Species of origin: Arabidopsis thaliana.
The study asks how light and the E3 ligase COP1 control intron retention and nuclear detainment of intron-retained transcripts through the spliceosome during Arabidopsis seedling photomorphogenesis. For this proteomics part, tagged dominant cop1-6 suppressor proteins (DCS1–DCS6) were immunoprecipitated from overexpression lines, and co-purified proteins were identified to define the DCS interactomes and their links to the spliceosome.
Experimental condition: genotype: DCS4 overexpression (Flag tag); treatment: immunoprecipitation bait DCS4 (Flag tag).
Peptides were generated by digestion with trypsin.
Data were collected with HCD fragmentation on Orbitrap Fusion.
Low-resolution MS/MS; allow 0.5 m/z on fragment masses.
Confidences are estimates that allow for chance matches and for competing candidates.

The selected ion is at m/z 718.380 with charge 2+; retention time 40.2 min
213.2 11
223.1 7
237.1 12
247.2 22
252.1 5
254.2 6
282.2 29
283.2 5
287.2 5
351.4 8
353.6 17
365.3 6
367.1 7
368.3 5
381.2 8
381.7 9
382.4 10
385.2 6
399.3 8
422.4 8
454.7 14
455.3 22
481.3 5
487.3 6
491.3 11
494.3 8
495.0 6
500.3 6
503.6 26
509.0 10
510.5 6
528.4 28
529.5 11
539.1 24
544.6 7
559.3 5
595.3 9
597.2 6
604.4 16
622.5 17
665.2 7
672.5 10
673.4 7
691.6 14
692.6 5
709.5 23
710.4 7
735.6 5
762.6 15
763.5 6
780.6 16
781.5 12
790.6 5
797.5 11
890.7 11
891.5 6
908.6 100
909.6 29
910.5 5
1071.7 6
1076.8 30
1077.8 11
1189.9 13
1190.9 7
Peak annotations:
| m/z | ion |
|---|---|
| 247.2 | y2 +VE |
| 528.4 | y5 +PAL |
| 351.4 | b3 +VHN |
| 422.4 | b4 +A |
| 622.5 | b6 +SL |
| 780.6 | b8 +SA |
| 908.6 | b9 +Q |
| 503.6 | b10²⁺ +P |
| 1076.8 | b11 +A |
| 539.1 | b11²⁺ |
| 1189.9 | b12 +L |
| 510.5 | y5-H2O |
| 797.5 | y8-NH3 |
| 491.3 | b5-H2O |
| 604.4 | b6-H2O |
| 691.6 | b7-H2O |
| 762.6 | b8-H2O |
| 481.3 | a5 |
| 529.5 | y5 M+1 |
| 909.6 | b9 M+1 |
| 1077.8 | b11 M+1 |
| 1190.9 | b12 M+1 |
First choice: VHNASLSAQPALVE [0.99]
Formula: C62H102N18O21
Calculated mass: 1434.7467 Da
Share of listed intensity explained: 54%
Cleavages seen: 8 of 13
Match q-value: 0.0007
Observed mass: 1434.745 Da
Specificity: one end was not made by the enzyme